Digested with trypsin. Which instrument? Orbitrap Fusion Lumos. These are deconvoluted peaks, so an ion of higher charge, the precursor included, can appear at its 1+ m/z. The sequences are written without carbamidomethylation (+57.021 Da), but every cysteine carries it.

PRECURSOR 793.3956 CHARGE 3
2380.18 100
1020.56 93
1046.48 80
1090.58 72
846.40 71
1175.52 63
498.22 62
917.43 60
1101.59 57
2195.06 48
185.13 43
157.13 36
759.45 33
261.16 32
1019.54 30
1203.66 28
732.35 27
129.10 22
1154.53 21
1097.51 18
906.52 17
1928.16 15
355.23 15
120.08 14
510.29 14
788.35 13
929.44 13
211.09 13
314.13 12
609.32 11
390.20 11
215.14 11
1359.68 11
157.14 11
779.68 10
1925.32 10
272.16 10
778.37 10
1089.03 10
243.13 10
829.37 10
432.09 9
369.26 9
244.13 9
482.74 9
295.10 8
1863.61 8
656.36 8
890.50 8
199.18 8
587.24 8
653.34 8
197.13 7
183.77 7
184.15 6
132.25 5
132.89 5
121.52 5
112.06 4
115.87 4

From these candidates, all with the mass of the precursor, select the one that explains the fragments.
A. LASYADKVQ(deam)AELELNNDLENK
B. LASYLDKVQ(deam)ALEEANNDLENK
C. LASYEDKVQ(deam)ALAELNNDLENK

B, i.e. LASYLDKVQ(deam)ALEEANNDLENK. b and y ions that find a matching peak: 7 for A, 13 for B and 7 for C.

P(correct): 98%
Peaks accounted for: 129.10 [y1-H2O] | 157.13 [a2] | 185.13 [b2] | 215.14 [internal-LE-CO] | 243.13 [internal-LE] | 244.13 [y2-NH3] | 261.16 [y2] | 272.16 [b3] | 390.20 [y3] | 732.35 [y6] | 829.37 [y7-NH3] | 846.40 [y7] | 890.50 [b8] | 917.43 [y8] | 929.44 [b17-H2O(2+)] | 1019.54 [b9] | 1046.48 [y9] | 1090.58 [b10] | 1175.52 [y10] | 1203.66 [b11]